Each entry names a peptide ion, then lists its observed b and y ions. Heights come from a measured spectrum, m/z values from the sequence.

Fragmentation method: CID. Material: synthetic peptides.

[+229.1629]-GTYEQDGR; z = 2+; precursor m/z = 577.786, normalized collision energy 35
175.119 1 y1+
232.140 52 y2+
287.192 1 b1+
347.167 1 y3+
388.239 3 b2+
475.226 10 y4+
551.303 9 b3+
604.269 1 y5+
680.345 20 b4+
767.332 3 y6+
808.404 7 b5+
868.380 1 y7+
923.431 100 b6+
980.452 5 b7+

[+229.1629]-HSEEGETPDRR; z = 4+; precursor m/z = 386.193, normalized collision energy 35
166.114 42 y2++
175.119 10 y1+
184.118 10 b1++
223.627 3 y3++
227.634 16 b2++
272.154 13 y4++
292.156 19 b3++
322.677 68 y5++
331.220 16 y2+
356.677 19 b4++
367.229 42 b1+
415.709 32 y7++
449.709 23 b6++
454.261 6 b2+
456.551 10 b10+++
480.231 100 y8++
500.233 13 b7++
544.752 16 y9++
583.304 6 b3+
588.268 10 y10++
606.273 13 b9++

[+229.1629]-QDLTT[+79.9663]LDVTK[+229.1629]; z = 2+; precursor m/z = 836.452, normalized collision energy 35
358.229 1 b1+
376.276 70 y1+
473.256 16 b2+
493.262 1 y6++
576.392 2 y3+
586.340 7 b3+
657.841 3 y9++
687.387 39 b4+
691.419 6 y4+
804.503 100 y5+
868.401 3 b5+
981.486 1 b6+
985.517 31 y6+
1096.512 10 b7+
1199.649 6 y8+
1296.629 5 b9+
1314.676 4 y9+

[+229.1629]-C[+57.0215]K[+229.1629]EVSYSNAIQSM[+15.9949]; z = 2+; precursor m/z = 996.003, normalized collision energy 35
381.144 6 y3+
390.201 1 b1+
494.228 2 y4+
565.265 3 y5+
613.336 4 b6++
656.852 3 b7++
679.308 3 y6+
713.874 56 b8++
747.459 5 b2+
749.392 55 b9++
766.340 4 y7+
801.406 3 y12++
805.934 85 b10++
869.964 100 b11++
876.501 7 b3+
913.480 45 b12++
929.403 8 y8+
975.570 9 b4+
1016.435 3 y9+
1062.602 6 b5+
1115.504 2 y10+
1225.665 11 b6+
1244.546 2 y11+
1312.697 7 b7+
1426.740 11 b8+
1497.777 18 b9+
1601.804 1 y12+
1610.861 45 b10+
1738.920 3 b11+

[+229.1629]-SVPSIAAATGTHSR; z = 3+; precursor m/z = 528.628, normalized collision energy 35
175.119 11 y1+
200.109 4 y3++
262.151 13 y2+
279.143 9 y5++
317.202 4 b1+
329.667 20 y6++
365.186 27 y7++
399.210 20 y3+
400.704 22 y8++
416.271 27 b2+
436.223 49 y9++
492.765 35 y10++
500.258 56 y4+
513.323 58 b3+
536.281 5 y11++
557.279 100 y5+
584.807 20 y12++
600.355 56 b4+
634.341 35 y13++
658.327 95 y6+
661.867 15 b12++
713.440 67 b5+
729.364 64 y7+
784.477 27 b6+
800.401 42 y8+
855.514 15 b7+
871.438 11 y9+
926.551 9 b8+

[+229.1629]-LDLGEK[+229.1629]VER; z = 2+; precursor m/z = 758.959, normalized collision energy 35
304.162 1 y2+
343.254 15 b1+
380.748 4 y4++
403.230 2 y3+
458.281 99 b2+
473.780 2 y6++
530.322 100 y7++
557.847 8 b6++
571.365 13 b3+
587.835 10 y8++
607.381 9 b7++
628.387 11 b4+
671.903 5 b8++
760.488 5 y4+
889.530 3 y5+
946.552 17 y6+
1059.636 85 y7+
1114.687 6 b6+
1174.663 22 y8+
1213.756 4 b7+
1342.798 36 b8+

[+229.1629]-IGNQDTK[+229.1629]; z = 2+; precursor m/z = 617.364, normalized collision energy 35
343.254 15 b1+
360.708 2 y4++
376.276 11 y1+
400.276 6 b2+
417.730 3 y5++
446.240 1 y6++
477.323 99 y2+
514.319 12 b3+
592.350 13 y3+
642.377 8 b4+
720.409 7 y4+
757.404 100 b5+
834.452 7 y5+
858.452 7 b6+
891.473 42 y6+